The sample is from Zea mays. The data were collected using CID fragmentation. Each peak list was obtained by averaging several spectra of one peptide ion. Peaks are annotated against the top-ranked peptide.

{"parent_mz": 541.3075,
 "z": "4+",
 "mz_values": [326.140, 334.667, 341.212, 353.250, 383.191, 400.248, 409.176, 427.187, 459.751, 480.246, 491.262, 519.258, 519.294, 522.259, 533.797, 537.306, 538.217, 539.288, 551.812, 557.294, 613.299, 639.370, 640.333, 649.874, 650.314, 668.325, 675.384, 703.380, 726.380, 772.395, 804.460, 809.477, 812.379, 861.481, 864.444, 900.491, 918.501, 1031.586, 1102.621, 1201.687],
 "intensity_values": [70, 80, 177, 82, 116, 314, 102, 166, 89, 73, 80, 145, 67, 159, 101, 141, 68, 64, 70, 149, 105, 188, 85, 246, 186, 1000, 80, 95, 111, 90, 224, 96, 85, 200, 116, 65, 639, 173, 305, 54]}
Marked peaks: 326.140 -> b3 | 334.667 -> b6 2+ | 341.212 -> int(VAIG) | 383.191 -> b7 2+ | 400.248 -> y4 | 409.176 -> b4-H2O | 427.187 -> b4 | 459.751 -> y10 2+ | 480.246 -> int(HTLQ) | 522.259 -> b5-H2O | 537.306 -> y5 | 551.812 -> y12 2+ | 557.294 -> b11-H2O 2+ | 640.333 -> a6 | 649.874 -> y14 2+ | 650.314 -> b6-H2O | 668.325 -> b6 | 804.460 -> y8 | 861.481 -> y9 | 864.444 -> b8 | 918.501 -> y10 | 1031.586 -> y11 | 1102.621 -> y12 | 1201.687 -> y13
First choice: TSHTLQPVPVAIGGPGLHPGVK
Match probability: 0.99
Modified residues: none
Formula: C98H160N28O27
Share of listed intensity explained: 76%
Stretches of unproven order: T1-H3, L5-Q6, P15-L17, P19-K22